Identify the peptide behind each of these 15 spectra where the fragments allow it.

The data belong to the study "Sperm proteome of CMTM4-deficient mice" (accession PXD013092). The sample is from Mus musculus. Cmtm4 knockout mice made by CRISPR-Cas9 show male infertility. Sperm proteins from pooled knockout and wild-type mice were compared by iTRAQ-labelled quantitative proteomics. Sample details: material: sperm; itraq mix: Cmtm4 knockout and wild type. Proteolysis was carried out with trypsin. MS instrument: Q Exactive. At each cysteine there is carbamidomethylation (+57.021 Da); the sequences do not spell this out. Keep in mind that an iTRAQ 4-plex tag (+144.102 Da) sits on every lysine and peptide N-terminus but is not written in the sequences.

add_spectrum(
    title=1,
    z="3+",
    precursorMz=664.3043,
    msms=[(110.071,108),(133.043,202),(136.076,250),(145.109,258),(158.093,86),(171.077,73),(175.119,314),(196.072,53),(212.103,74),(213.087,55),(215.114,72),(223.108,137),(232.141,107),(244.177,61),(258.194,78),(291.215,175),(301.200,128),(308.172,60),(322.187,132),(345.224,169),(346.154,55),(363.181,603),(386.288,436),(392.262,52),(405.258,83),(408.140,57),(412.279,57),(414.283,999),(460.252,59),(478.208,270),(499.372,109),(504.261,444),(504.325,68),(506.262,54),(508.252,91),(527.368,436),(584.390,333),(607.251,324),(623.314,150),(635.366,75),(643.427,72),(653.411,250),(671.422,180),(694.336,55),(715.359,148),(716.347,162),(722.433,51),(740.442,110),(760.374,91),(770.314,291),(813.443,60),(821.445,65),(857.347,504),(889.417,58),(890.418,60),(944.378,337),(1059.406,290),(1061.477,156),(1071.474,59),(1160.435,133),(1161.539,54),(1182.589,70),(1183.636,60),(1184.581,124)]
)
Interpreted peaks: 133.043 is C(cam) immonium | 136.076 is Y immonium | 145.109 is tag ion | 158.093 is y1-NH3 | 175.119 is y1 | 215.114 is y2-NH3 | 232.141 is y2 | 244.177 is b1 | 301.200 is b2 | 346.154 is y3-NH3 | 363.181 is y3 | 386.288 is a3 | 408.140 is internal YED | 414.283 is b3 | 478.208 is y4 | 499.372 is a4 | 527.368 is b4 | 584.390 is b5 | 607.251 is y5 | 643.427 is a6 | 653.411 is b6-H2O | 671.422 is b6 | 770.314 is y6 | 813.443 is b7-H2O | 857.347 is y7 | 944.378 is y8 | 1059.406 is y9
Candidates:
#1 VGLIGSCTN[Deamidated]SSYEDMGR 99%
PTMs: deamidation on N9
Elemental formula: C78[13C]3H131N22[15N]O31S2
Mass error: +0.8 ppm
Intensity explained: 66%
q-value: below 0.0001

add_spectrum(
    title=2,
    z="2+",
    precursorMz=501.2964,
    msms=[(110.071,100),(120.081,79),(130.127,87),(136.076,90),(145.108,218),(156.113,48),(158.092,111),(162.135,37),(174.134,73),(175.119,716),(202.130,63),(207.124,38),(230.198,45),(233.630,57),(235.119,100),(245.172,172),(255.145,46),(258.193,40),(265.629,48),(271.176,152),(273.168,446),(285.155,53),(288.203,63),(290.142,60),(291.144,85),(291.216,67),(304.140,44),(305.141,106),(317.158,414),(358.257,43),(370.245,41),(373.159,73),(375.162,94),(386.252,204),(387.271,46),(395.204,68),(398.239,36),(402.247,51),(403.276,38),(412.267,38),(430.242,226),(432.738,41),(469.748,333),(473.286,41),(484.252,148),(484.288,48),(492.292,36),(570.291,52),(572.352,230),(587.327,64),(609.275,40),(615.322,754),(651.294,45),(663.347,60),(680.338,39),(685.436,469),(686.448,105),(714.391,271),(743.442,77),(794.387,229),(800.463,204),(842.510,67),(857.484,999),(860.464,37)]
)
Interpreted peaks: 145.108 is tag ion | 158.092 is y1-NH3 | 174.134 is a1 | 175.119 is y1 | 202.130 is b1 | 271.176 is y2-NH3 | 285.155 is internal ANV | 288.203 is y2 | 317.158 is b2 | 370.245 is y3-NH3 | 387.271 is y3 | 398.239 is internal LANV | 402.247 is a3 | 430.242 is b3 | 484.252 is b4-NH3 | 484.288 is y4-NH3 | 492.292 is prec-H2O++ | 572.352 is y5 | 587.327 is a5 | 615.322 is b5 | 685.436 is y6 | 714.391 is b6 | 800.463 is y7
Candidates:
#1 GN[Deamidated]LANVIR 99%
PTMs: deamidation on N2
Elemental formula: C40[13C]3H76N13[15N]O13
Mass error: -0.5 ppm
Intensity explained: 50%
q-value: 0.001

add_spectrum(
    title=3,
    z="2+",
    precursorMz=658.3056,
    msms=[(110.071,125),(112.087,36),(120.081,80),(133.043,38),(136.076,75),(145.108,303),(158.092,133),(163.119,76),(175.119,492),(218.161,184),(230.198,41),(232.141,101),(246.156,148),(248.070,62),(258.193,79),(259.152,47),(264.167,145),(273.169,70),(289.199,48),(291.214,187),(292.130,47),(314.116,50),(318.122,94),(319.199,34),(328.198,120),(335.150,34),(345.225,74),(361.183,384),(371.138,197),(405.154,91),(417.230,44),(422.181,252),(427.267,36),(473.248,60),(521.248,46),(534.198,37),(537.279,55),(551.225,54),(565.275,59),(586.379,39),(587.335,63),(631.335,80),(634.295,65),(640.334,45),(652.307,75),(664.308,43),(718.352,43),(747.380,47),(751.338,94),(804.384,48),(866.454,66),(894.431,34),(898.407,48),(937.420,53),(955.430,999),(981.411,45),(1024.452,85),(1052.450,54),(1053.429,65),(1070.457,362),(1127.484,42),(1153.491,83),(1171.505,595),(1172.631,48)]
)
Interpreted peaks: 112.087 is R-NH3 immonium | 120.081 is F immonium | 133.043 is C(cam) immonium | 145.108 is tag ion | 158.092 is y1-NH3 | 175.119 is y1 | 218.161 is a1 | 246.156 is b1 | 248.070 is internal SC | 292.130 is internal GFS | 318.122 is y2-NH3 | 335.150 is y2 | 361.183 is b2 | 405.154 is y3-NH3 | 422.181 is y3 | 534.198 is y4-NH3 | 537.279 is a4 | 551.225 is y4 | 565.275 is b4 | 634.295 is b5-H2O | 652.307 is b5 | 664.308 is y5 | 747.380 is b6-H2O | 751.338 is y6 | 894.431 is b7 | 898.407 is y7 | 937.420 is y8-H2O | 955.430 is y8 | 1052.450 is y9-H2O | 1053.429 is y9-NH3 | 1070.457 is y9
Candidates:
#1 TN[Deamidated]GFSLESCR 99%
PTMs: deamidation on N2
Elemental formula: C51[13C]3H86N15[15N]O20S
Mass error: -2.2 ppm
Intensity explained: 61%
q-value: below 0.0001

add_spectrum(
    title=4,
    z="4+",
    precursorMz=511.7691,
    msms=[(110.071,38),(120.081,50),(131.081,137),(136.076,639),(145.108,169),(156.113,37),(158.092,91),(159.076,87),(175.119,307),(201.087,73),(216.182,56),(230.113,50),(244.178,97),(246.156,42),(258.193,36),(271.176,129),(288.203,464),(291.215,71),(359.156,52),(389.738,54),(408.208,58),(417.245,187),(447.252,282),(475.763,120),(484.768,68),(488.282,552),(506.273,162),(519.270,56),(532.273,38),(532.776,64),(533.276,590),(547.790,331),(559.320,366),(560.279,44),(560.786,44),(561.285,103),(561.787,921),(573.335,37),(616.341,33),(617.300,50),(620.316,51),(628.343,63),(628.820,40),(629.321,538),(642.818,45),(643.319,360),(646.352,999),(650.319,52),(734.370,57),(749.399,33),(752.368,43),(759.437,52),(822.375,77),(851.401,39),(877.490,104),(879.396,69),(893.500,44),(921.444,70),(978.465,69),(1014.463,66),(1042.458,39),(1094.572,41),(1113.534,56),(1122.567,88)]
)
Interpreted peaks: 120.081 is F immonium | 131.081 is internal SA-CO | 136.076 is Y immonium | 145.108 is tag ion | 158.092 is y1-NH3 | 159.076 is internal SA | 175.119 is y1 | 201.087 is internal AE | 216.182 is a1 | 230.113 is internal SAA | 244.178 is b1 | 271.176 is y2-NH3 | 288.203 is y2 | 359.156 is internal SAAE | 389.738 is b4++ | 417.245 is y3 | 447.252 is b5++ | 475.763 is b6++ | 488.282 is y4 | 506.273 is b3 | 533.276 is b7++ | 559.320 is y5 | 560.279 is internal DKDG | 561.787 is b8++ | 628.343 is y6-H2O | 629.321 is y6-NH3 | 643.319 is b9++ | 646.352 is y6 | 734.370 is b11-H2O++ | 759.437 is y7 | 893.500 is b5 | 1094.572 is a8 | 1122.567 is b8
Candidates:
#1 VFDKDGN[Deamidated]GYISAAELR 98%
PTMs: deamidation on N7
Elemental formula: C85[13C]6H142N22[15N]2O29
Mass error: -2.1 ppm
Intensity explained: 80%
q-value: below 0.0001

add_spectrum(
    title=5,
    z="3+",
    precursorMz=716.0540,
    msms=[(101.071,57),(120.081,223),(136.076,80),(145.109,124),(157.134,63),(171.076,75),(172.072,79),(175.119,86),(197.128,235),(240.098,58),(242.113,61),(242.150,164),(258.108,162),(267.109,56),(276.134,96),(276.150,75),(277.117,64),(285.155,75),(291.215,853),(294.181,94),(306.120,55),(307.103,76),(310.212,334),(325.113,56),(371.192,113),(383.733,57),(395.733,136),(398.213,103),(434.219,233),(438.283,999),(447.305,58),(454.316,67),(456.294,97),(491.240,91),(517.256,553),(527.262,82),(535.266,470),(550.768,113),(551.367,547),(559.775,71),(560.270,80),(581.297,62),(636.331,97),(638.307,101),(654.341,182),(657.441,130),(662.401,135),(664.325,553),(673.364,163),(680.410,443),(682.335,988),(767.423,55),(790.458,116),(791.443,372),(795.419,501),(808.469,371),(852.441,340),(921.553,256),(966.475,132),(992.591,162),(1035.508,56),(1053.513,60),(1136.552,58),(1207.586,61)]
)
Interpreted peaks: 101.071 is Q immonium | 120.081 is F immonium | 145.109 is tag ion | 172.072 is internal GN | 240.098 is internal QE-H2O | 242.150 is internal IQ | 258.108 is internal QE | 276.150 is b1 | 285.155 is internal IGN | 291.215 is y1 | 371.192 is internal IQE | 395.733 is y5-H2O++ | 434.219 is b3 | 438.283 is y2 | 517.256 is b4-H2O | 535.266 is b4 | 551.367 is y3 | 654.341 is a5 | 662.401 is y4-H2O | 664.325 is b5-H2O | 680.410 is y4 | 682.335 is b5 | 767.423 is a6 | 790.458 is y5-H2O | 791.443 is y5-NH3 | 795.419 is b6 | 808.469 is y5 | 852.441 is b7 | 921.553 is y6 | 966.475 is b8 | 992.591 is y7 | 1035.508 is b9-H2O | 1053.513 is b9 | 1136.552 is b10-H2O | 1207.586 is b11-H2O
Candidates:
#1 MASTFIGNSTAIQELFK 50%
#2 MSATFIGNSTAIQELFK 35%
More than one sequence is compatible with the scan.

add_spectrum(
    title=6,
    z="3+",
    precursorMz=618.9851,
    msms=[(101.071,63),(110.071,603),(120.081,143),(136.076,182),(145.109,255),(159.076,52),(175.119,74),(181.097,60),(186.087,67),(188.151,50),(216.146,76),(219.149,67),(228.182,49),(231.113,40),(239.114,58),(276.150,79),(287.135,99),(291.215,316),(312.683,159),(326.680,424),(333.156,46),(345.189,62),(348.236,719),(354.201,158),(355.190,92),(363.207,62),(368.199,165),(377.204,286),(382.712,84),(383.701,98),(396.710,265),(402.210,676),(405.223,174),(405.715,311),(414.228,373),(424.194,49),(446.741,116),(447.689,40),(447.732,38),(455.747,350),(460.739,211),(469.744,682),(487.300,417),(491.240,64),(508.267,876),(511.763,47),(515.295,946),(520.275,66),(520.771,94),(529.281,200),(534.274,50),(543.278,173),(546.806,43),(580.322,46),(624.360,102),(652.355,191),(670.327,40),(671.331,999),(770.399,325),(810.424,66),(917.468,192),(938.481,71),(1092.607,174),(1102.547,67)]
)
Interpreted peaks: 101.071 is Q immonium | 110.071 is H immonium | 120.081 is F immonium | 136.076 is Y immonium | 145.109 is tag ion | 159.076 is internal TG | 186.087 is internal GQ | 188.151 is a1 | 216.146 is b1 | 239.114 is internal HT | 287.135 is internal TGQ | 291.215 is y1 | 326.680 is b5++ | 333.156 is internal GQF | 345.189 is b2 | 348.236 is y2 | 368.199 is b6-H2O++ | 377.204 is b6++ | 396.710 is b7-H2O++ | 402.210 is b3 | 405.715 is b7++ | 424.194 is internal HTGQ | 460.739 is b8-H2O++ | 469.744 is b8++ | 487.300 is a4 | 491.240 is y3-NH3 | 508.267 is y3 | 515.295 is b4 | 534.274 is b9-H2O++ | 543.278 is b9++ | 624.360 is a5 | 652.355 is b5 | 671.331 is y4 | 770.399 is y5 | 810.424 is b7 | 917.468 is y6 | 938.481 is b8 | 1102.547 is y8
Candidates:
#1 AEGIHTGQFVYCGK 99%
PTMs: only the fixed ones
Elemental formula: C77[13C]6H127N21[15N]2O23S
Mass error: -0.2 ppm
Intensity explained: 79%
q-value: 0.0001

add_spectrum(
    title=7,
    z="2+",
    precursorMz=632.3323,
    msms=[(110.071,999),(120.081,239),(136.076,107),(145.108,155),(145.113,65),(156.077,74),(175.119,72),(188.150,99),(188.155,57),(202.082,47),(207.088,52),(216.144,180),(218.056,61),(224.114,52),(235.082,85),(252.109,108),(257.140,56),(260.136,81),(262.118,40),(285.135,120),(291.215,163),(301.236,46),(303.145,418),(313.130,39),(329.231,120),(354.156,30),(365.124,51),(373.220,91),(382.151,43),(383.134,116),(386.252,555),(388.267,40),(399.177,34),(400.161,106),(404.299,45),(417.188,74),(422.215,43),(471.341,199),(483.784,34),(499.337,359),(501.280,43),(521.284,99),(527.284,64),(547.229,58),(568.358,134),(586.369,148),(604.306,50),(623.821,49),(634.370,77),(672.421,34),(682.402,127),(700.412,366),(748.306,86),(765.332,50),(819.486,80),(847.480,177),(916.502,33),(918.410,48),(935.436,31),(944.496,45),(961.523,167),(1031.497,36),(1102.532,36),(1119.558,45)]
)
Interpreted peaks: 110.071 is H immonium | 120.081 is F immonium | 145.108 is tag ion | 188.150 is a1 | 202.082 is internal SN | 216.144 is b1 | 224.114 is internal NH-CO | 252.109 is internal NH | 262.118 is internal NF | 285.135 is y2-H2O | 301.236 is a2 | 303.145 is y2 | 329.231 is b2 | 386.252 is b3 | 399.177 is y3-H2O | 400.161 is y3-NH3 | 417.188 is y3 | 471.341 is a4 | 499.337 is b4 | 547.229 is y4-NH3 | 568.358 is b5-H2O | 586.369 is b5 | 623.821 is prec-NH3++ | 672.421 is a6 | 682.402 is b6-H2O | 700.412 is b6 | 748.306 is y6-NH3 | 765.332 is y6 | 819.486 is a7 | 847.480 is b7 | 918.410 is y8-NH3 | 935.436 is y8 | 944.496 is b8-NH3 | 961.523 is b8 | 1031.497 is y9-NH3
Candidates:
#1 ALGISNFNHF 99%
PTMs: only the fixed ones
Elemental formula: C56[13C]3H86N15[15N]O15
Mass error: -2.3 ppm
Intensity explained: 75%
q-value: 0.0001

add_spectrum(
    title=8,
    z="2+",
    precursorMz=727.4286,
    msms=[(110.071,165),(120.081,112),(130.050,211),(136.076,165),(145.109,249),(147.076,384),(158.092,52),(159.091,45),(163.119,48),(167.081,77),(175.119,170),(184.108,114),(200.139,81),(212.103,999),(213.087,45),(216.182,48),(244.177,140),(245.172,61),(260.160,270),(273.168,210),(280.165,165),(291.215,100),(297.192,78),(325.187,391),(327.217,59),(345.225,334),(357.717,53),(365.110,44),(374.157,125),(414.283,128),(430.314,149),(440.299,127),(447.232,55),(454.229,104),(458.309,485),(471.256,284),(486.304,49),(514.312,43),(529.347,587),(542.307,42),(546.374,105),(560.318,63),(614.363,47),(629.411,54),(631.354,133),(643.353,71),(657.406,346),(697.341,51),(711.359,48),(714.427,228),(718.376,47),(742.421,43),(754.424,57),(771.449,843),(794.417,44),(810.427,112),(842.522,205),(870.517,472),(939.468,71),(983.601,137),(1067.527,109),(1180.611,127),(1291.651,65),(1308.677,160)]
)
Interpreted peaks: 130.050 is y1-NH3 | 145.109 is tag ion | 147.076 is y1 | 184.108 is internal PN-CO | 212.103 is internal PN | 216.182 is a1 | 244.177 is b1 | 260.160 is y2 | 325.187 is internal LPN | 327.217 is b2-H2O | 345.225 is b2 | 430.314 is a3 | 440.299 is b3-H2O | 454.229 is y4-NH3 | 458.309 is b3 | 471.256 is y4 | 529.347 is b4 | 629.411 is a5 | 657.406 is b5 | 714.427 is b6 | 754.424 is b7-NH3 | 771.449 is b7 | 842.522 is a8 | 870.517 is b8 | 983.601 is b9
Candidates:
#1 VTIAQGGVLPNIQ 99%
PTMs: only the fixed ones
Elemental formula: C62[13C]3H112N17[15N]O19
Mass error: +0.3 ppm
Intensity explained: 68%
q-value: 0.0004

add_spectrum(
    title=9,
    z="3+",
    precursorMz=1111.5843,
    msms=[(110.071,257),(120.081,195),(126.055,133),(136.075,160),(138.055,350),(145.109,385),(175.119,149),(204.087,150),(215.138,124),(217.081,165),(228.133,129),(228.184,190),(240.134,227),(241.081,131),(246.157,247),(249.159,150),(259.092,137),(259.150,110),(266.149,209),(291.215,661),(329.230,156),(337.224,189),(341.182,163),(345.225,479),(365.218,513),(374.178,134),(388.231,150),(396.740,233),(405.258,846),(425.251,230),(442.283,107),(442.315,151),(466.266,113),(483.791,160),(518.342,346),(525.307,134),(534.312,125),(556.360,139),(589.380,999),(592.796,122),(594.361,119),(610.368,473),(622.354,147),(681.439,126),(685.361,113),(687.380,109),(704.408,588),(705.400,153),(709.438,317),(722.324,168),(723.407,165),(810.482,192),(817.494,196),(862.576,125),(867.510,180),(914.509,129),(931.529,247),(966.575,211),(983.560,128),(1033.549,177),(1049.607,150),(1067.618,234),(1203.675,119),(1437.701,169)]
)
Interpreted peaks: 120.081 is F immonium | 145.109 is tag ion | 217.081 is internal SE | 228.133 is internal IN | 241.081 is internal EE-H2O | 246.157 is b1 | 259.092 is internal EE | 266.149 is internal PPA | 291.215 is y1 | 345.225 is b2 | 365.218 is internal VPPA | 388.231 is y2-NH3 | 405.258 is y2 | 442.283 is b3 | 466.266 is y7++ | 518.342 is y3 | 525.307 is internal PAVTGV | 589.380 is y4 | 610.368 is b5 | 681.439 is a6 | 687.380 is y5-NH3 | 704.408 is y5 | 709.438 is b6 | 810.482 is b7 | 817.494 is y6 | 867.510 is b8 | 914.509 is y7-NH3 | 931.529 is y7 | 966.575 is b9 | 1049.607 is b10-H2O | 1067.618 is b10
Candidates:
#1 TVPPAVTGVTFLSGGQSEEEASINLN[Deamidated]AINK 99%
PTMs: deamidation on N26
Elemental formula: C140[13C]6H238N36[15N]2O50
Mass error: -2.4 ppm
Intensity explained: 63%
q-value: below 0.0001

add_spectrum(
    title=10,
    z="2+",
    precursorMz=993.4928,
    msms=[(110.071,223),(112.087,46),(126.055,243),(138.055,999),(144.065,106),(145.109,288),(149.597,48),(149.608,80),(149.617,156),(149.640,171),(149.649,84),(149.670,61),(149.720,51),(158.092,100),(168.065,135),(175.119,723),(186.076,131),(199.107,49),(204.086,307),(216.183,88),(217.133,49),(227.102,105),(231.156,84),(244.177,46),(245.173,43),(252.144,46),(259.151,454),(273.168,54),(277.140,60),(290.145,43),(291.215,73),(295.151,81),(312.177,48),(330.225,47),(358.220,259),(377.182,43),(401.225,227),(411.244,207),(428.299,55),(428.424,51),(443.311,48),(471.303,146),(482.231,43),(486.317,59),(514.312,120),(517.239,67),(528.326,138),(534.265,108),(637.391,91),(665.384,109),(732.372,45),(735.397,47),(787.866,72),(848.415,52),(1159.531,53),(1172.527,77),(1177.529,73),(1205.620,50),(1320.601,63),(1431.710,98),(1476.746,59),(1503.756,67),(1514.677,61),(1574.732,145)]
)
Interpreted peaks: 110.071 is H immonium | 112.087 is R-NH3 immonium | 145.109 is tag ion | 158.092 is y1-NH3 | 175.119 is y1 | 231.156 is a1 | 259.151 is b1 | 290.145 is y2 | 330.225 is a2 | 358.220 is b2 | 443.311 is a3 | 471.303 is b3 | 517.239 is y4-NH3 | 528.326 is b4 | 534.265 is y4 | 637.391 is a5 | 665.384 is b5 | 732.372 is y6 | 848.415 is b15++ | 1172.527 is y11-NH3 | 1320.601 is y12 | 1514.677 is y14
Candidates:
#1 NVLGHMQQGGSPTPFDR at M+1 99%
PTMs: only the fixed ones
Elemental formula: C82[13C]3H133N26[15N]O26S
Intensity explained: 41%
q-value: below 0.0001

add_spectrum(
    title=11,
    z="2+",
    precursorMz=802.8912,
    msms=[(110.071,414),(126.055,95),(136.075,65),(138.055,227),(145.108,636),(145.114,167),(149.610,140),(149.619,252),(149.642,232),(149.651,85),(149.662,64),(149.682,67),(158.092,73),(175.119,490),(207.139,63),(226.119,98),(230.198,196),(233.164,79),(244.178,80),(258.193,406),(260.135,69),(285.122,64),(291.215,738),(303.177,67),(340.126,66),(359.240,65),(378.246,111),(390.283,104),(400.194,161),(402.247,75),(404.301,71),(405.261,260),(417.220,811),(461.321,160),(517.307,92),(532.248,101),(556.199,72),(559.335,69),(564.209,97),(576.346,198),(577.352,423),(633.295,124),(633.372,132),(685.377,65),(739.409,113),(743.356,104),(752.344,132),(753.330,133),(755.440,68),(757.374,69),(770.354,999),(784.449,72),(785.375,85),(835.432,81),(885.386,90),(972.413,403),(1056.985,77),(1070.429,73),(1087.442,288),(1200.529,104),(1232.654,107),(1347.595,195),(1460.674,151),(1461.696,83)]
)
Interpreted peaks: 110.071 is H immonium | 145.108 is tag ion | 158.092 is y1-NH3 | 175.119 is y1 | 230.198 is a1 | 258.193 is b1 | 303.177 is y2 | 340.126 is internal SDH | 400.194 is y3-NH3 | 405.261 is b2 | 417.220 is y3 | 532.248 is y4 | 633.295 is y5 | 633.372 is b4 | 752.344 is y6-H2O | 753.330 is y6-NH3 | 770.354 is y6 | 835.432 is b6 | 885.386 is y7 | 972.413 is y8 | 1087.442 is y9 | 1200.529 is y10 | 1347.595 is y11
Candidates:
#1 IFIDSDHTDNQR 99%
PTMs: only the fixed ones
Elemental formula: C65[13C]3H105N20[15N]O24
Mass error: -2.1 ppm
Intensity explained: 55%
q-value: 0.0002

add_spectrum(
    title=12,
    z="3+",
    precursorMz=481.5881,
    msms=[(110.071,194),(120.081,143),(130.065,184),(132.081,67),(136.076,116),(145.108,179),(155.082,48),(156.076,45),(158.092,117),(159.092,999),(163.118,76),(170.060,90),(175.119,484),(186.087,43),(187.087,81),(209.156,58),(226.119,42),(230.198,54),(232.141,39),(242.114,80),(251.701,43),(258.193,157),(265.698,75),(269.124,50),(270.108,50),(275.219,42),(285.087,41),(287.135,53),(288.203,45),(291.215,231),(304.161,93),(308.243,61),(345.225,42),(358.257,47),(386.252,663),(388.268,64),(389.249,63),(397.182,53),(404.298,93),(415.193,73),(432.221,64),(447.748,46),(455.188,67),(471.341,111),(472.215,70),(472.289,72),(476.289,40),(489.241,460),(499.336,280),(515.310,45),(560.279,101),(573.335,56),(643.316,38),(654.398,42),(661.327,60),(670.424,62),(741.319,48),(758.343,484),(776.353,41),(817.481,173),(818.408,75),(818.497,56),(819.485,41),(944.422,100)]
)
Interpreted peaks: nothing assigned
Candidates: no confident match

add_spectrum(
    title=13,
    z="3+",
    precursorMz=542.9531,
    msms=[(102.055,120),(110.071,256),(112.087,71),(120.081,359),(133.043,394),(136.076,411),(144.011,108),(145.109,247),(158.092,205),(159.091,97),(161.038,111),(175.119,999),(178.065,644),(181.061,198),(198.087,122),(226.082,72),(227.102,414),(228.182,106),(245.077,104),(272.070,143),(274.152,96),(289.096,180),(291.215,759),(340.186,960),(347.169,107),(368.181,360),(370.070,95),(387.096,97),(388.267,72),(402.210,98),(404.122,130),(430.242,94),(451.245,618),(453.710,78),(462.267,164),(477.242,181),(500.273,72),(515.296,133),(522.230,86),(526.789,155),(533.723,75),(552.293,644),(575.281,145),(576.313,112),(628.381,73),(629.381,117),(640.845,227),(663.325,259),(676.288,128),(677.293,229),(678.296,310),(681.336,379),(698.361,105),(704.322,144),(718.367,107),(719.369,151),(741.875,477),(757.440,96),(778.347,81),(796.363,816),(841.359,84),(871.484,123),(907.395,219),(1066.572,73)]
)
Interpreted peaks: nothing assigned
Candidates: no confident match

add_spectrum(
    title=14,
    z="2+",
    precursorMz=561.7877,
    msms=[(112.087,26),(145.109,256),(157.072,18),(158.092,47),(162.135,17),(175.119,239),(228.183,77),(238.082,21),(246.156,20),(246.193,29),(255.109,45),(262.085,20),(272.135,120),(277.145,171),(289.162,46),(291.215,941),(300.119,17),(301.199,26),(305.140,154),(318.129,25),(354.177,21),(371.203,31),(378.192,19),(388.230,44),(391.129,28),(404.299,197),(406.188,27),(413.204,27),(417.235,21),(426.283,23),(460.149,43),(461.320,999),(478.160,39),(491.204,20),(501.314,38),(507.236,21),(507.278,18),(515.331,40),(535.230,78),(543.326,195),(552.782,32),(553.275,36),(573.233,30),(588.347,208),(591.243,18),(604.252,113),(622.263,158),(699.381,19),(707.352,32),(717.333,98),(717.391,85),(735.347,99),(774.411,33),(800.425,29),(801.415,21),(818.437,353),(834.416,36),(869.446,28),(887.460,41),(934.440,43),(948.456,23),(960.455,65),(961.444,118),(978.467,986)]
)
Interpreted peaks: 112.087 is R-NH3 immonium | 145.109 is tag ion | 158.092 is y1-NH3 | 175.119 is y1 | 272.135 is y2-NH3 | 277.145 is a1 | 289.162 is y2 | 300.119 is internal TES-H2O | 305.140 is b1 | 318.129 is internal TES | 371.203 is y3-NH3 | 378.192 is a2 | 388.230 is y3 | 406.188 is b2 | 501.314 is y4 | 507.236 is a3 | 535.230 is b3 | 552.782 is prec-H2O++ | 553.275 is prec-NH3++ | 588.347 is y5 | 604.252 is b4-H2O | 622.263 is b4 | 699.381 is y6-H2O | 707.352 is a5 | 717.333 is b5-H2O | 717.391 is y6 | 735.347 is b5 | 800.425 is y7-H2O | 801.415 is y7-NH3 | 818.437 is y7 | 834.416 is b6 | 948.456 is b7
Candidates:
#1 CTESLVNR 99%
PTMs: only the fixed ones
Elemental formula: C42[13C]3H79N14[15N]O16S
Mass error: -1.1 ppm
Intensity explained: 39%
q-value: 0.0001

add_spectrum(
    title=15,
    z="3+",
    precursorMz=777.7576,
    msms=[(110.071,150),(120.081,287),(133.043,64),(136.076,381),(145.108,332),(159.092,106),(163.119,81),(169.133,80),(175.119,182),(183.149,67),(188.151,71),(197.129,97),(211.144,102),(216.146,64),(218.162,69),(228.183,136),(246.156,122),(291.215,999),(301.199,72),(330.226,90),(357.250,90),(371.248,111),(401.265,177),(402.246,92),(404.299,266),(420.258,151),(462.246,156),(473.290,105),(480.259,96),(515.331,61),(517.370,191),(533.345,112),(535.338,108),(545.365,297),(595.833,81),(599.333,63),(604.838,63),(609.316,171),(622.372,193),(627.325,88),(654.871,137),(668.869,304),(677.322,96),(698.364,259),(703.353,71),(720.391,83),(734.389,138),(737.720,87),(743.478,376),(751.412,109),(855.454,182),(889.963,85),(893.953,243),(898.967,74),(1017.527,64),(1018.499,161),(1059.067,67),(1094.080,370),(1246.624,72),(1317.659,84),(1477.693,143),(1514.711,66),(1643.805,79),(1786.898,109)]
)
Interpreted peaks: nothing assigned
Candidates: unidentified